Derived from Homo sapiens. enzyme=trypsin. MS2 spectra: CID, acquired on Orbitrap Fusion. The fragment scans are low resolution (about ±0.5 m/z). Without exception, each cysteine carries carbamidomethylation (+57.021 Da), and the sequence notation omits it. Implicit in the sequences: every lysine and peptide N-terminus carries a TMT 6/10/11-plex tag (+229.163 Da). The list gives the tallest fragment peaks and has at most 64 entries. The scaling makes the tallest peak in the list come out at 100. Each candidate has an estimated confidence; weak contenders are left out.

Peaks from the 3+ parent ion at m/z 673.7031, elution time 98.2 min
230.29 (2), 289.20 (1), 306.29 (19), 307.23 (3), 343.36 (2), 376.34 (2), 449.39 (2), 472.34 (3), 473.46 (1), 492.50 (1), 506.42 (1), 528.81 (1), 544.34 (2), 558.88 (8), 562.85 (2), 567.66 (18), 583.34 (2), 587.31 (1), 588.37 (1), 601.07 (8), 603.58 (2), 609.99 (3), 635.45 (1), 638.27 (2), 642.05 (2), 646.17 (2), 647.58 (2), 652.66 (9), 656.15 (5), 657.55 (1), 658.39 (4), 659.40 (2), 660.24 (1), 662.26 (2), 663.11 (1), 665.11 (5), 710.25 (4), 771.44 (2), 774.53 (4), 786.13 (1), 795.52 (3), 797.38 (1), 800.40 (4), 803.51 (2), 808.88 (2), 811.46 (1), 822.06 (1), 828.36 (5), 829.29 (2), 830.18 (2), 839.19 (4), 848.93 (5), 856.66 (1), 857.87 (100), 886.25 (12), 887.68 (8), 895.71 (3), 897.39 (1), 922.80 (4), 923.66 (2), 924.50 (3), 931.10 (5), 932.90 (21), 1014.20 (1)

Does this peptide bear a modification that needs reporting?
No, none.

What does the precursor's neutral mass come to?
That works out to 2018.087 Da: (m/z − 1.00728) × 3.

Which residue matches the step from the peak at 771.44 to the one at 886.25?
The step is 114.81; aspartate (D) has residue mass 115.03 and matches it.

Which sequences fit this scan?
1. IEEGLDQINKDMR - very strong

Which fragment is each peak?
y2 at 306.29; y7++ at 567.66; y11++ at 774.53; b2 at 472.34; b3 at 601.07; b4 at 658.39; b5 at 771.44; b6 at 886.25; b11++ at 857.87; b3-H2O at 583.34; b4 M+1 at 659.40

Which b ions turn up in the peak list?
b2, b3, b4, b5, b6 and b11.

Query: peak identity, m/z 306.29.
The peak at m/z 306.29 belongs to y2, i.e. the last 2 residues (MR), charge 1+.

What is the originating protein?
Synaptosomal-associated protein 23 (SNAP23, O00161), residues 55 to 67.

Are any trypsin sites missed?
1, C-terminal to K10.